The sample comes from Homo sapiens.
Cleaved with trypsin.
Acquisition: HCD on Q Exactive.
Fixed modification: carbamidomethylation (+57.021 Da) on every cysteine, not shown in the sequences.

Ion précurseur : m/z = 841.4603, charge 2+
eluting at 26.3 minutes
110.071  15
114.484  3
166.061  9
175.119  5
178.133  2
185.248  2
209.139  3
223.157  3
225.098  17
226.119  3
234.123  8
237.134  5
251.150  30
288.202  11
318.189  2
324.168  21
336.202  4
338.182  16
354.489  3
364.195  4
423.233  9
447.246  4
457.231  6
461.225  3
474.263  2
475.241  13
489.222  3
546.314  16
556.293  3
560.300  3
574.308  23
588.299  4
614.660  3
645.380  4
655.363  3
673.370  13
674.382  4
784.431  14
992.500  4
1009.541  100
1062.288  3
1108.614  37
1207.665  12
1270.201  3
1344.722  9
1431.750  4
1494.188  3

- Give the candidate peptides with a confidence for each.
  LHSHVVPQPVNGEIR
Assignment confidence: almost certain

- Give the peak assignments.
  1009.541	y9
1108.614	y10
251.150	b2
574.308	b5
324.168	internal SHV
225.098	internal HS
546.314	a5
338.182	b3
110.071	immonium H
784.431	y7
475.241	b4
673.370	b6
1207.665	y11
288.202	y2
1344.722	y12
423.233	internal SHVV
457.231	b4-H2O
175.119	y1
237.134	internal HV
336.202	internal HVV
1431.750	y13
645.380	a6
447.246	a4
588.299	y5
992.500	y9-NH3
226.119	internal PQ
461.225	internal HSHV
556.293	b5-H2O
223.157	a2
655.363	b6-H2O
209.139	internal HV-CO
474.263	y4

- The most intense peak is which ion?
  At m/z 1009.541: y9, corresponding to the last 9 residues (PQPVNGEIR), charge 1+.

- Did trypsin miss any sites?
  Missed sites: 0.